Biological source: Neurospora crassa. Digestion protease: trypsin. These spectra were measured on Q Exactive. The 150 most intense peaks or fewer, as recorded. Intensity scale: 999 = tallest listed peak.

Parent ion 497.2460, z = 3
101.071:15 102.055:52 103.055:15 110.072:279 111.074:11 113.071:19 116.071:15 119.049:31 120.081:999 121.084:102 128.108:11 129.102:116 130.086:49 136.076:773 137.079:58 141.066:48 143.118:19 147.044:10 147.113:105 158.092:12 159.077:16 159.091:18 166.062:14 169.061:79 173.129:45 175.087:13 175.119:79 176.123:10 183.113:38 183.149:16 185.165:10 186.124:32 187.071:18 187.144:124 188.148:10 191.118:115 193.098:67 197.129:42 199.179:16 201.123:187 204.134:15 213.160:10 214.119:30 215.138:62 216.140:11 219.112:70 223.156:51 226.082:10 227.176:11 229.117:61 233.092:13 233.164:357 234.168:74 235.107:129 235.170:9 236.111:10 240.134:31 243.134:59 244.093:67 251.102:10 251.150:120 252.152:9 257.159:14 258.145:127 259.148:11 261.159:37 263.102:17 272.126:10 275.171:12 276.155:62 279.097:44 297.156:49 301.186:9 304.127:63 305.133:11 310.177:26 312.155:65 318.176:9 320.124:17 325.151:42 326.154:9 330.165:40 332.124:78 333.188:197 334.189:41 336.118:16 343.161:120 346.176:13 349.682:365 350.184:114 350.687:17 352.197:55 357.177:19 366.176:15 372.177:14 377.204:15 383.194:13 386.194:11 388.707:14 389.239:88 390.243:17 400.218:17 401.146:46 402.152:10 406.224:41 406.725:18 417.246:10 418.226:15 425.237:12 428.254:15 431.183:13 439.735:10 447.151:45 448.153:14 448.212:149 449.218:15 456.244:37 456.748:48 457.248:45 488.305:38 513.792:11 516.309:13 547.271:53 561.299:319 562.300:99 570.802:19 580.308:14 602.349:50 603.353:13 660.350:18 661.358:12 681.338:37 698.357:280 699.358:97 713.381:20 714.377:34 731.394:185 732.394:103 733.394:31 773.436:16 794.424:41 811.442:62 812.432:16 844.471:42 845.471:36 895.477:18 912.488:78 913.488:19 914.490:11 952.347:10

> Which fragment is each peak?
  175.119 y1+
  333.188 y3+
  448.212 y4+
  561.299 y5+
  698.357 y6+
  349.682 y6++
  811.442 y7+
  406.224 y7++
  912.488 y8+
  456.748 y8++
  570.802 y10++
  187.071 b2+
  158.092 y1-NH3+
  431.183 y4-NH3+
  169.061 b2-H2O+
  332.124 b3-H2O+
  447.151 b4-H2O+
  102.055 a1+
  159.077 a2+
  312.155 DIT-H2O internal
  330.165 DIT internal
  334.189 TLH-H2O internal
  336.118 GYD internal
  352.197 TLH internal
  366.176 HLD internal
  110.072 H immonium
  136.076 Y immonium
  111.074 H immonium iso1
  137.079 Y immonium iso1
  176.123 y1+ iso1
  350.184 y6++ iso1
  350.687 y6++ iso2
  406.725 y7++ iso1
  448.153 b4-H2O+ iso1
  449.218 y4+ iso1
  457.248 y8++ iso1
  562.300 y5+ iso1
  699.358 y6+ iso1
  913.488 y8+ iso1
  914.490 y8+ iso2

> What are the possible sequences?
EGYDITLHLDSAR [confident, 99%]

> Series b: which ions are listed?
b2.

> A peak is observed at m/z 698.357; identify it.
m/z 698.357 corresponds to y6+, i.e. the last 6 residues (HLDSAR), charge 1+.

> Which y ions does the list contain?
y1, y3, y4, y5, y6, y7, y8 and y10.

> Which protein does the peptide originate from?
Branched-chain-amino-acid aminotransferase (NCU00792, Q7SFT9), residues 210 to 222.